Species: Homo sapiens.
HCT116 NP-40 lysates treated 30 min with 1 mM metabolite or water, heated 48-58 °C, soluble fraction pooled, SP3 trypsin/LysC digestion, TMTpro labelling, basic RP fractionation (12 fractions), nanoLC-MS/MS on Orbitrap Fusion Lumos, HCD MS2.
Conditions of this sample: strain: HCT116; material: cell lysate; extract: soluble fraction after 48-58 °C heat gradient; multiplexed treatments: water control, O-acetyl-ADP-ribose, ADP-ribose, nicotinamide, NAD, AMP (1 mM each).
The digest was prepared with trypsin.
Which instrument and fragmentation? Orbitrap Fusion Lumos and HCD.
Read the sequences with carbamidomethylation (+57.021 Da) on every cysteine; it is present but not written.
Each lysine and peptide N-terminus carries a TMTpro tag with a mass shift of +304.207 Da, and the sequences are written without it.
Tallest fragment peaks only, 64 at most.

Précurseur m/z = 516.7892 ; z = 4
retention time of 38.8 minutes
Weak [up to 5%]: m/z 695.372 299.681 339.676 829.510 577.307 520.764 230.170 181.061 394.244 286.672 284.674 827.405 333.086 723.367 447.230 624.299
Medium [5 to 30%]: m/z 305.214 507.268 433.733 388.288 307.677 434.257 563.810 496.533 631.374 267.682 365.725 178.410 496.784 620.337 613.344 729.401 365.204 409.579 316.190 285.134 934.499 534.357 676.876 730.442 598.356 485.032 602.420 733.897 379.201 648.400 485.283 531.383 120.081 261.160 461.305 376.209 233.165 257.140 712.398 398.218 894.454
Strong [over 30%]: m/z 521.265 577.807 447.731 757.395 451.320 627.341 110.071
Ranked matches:
1) EWHHFLVVNM[+15.9949]K (secure, 99%)
Chemical formula: C84[13C]14H148N20[15N]4O22S | Intensity explained: 67% | Bonds covered: 10 of 10 | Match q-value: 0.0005 | Protein match: Phosphatidylethanolamine-binding protein 1 (PEBP1, P30086) | Precursor neutral mass: 2063.128 Da | Order not shown by the fragments: none
Peak labels:
  521.27 b5^2
  577.81 b6^2
  447.73 b4^2
  757.40 b3
  451.32 y1
  627.34 b7^2
  110.07 imm H
  305.21 whole tag
  434.26 b1
  267.68 y2-CH4SO^2
  620.34 b2
  729.40 a3
  285.13 internal HF
  534.36 y2-CH4SO
  676.88 b8^2
  598.36 y2
  733.90 b9^2
  379.20 b3^2
  648.40 y3-CH4SO
  120.08 imm F
  261.16 internal FL
  233.17 internal FL-CO
  257.14 internal HF-CO
  712.40 y3
  398.22 internal HFL
  894.45 b4
  695.37 y3-NH3
  299.68 y2^2